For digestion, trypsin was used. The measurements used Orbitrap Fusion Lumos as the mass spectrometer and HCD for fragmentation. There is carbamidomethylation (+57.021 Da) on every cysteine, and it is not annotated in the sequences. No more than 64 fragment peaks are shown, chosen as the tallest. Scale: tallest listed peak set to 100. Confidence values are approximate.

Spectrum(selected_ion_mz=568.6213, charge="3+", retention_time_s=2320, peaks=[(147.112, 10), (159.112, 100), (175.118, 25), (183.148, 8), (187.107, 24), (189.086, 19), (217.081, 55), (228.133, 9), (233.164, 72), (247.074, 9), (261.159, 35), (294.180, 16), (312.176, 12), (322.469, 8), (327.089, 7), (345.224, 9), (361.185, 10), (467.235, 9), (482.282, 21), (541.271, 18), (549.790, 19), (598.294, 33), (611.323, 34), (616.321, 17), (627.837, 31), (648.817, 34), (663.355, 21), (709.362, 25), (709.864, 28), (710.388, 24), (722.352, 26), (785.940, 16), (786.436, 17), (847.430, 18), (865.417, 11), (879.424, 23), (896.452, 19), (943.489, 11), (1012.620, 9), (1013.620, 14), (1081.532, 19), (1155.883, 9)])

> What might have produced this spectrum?
IFFTNGGADAVEHAVR
Certainty: 0.99

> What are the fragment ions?
y1 175.118; y3 345.224; y4 482.282; y5 611.323; y6 710.388; y8 896.452; y11 1081.532; y11++ 541.271; y12++ 598.294; y13++ 648.817; y14++ 722.352; b2 261.159; y8-NH3 879.424; a2 233.164

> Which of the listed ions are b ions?
b2.

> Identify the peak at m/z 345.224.
The signal at m/z 345.224 corresponds to y3, namely the last 3 residues (AVR), charge 1+.

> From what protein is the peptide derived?
Adenosylmethionine--8-amino-7-oxononanoate transaminase (MSMEG_2450, A0QV52), residues 125 to 140.

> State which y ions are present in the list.
y1, y3, y4, y5, y6, y8, y11, y12, y13 and y14.